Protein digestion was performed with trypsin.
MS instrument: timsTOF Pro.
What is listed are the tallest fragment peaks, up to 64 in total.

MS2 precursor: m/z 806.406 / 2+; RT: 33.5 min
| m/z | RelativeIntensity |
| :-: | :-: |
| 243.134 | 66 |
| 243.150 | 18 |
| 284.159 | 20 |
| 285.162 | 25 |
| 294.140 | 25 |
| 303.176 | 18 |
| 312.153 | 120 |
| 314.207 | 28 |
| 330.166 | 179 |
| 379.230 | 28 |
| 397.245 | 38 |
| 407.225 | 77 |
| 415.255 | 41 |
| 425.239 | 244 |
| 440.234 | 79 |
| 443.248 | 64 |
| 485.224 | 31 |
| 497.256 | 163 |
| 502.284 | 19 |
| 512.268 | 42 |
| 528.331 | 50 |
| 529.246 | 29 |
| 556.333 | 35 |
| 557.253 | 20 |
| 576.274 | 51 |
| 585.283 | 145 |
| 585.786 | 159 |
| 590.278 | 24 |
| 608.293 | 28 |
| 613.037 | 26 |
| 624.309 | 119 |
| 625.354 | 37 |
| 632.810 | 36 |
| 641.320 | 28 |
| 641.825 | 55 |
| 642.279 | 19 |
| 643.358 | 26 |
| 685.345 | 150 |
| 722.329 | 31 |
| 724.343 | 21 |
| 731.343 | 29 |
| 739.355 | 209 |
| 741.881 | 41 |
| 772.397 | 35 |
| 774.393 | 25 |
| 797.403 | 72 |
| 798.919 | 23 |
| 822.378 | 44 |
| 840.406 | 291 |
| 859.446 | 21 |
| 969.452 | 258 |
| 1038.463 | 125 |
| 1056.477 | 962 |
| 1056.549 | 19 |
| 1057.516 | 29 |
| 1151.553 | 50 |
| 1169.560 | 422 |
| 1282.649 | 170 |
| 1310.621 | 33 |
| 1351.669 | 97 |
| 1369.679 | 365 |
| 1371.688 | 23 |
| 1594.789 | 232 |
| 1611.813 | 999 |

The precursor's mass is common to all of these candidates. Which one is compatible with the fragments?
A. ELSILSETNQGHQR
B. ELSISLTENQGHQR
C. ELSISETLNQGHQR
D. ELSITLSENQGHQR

Candidate A.

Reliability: near certain
What each peak is:
ion	m/z
y2+	303.176
y3+	440.234
y4+	497.256
y6+	739.355
y7+	840.406
y8+	969.452
y8++	485.224
y9+	1056.477
y10+	1169.560
y10++	585.283
y11+	1282.649
y11++	641.825
y12+	1369.679
y12++	685.345
y13++	741.881
b2+	243.134
b3+	330.166
b4+	443.248
b5+	556.333
b6+	643.358
b7+	772.397
y5-NH3+	608.293
y6-NH3+	722.329
y9-H2O+	1038.463
y10-H2O+	1151.553
y10-H2O++	576.274
y12-H2O+	1351.669
b3-H2O+	312.153
b4-H2O+	425.239
b6-H2O+	625.354
a4+	415.255
precursor-H2O++	797.403
int(LSI)	314.207
y10++ isotope	585.786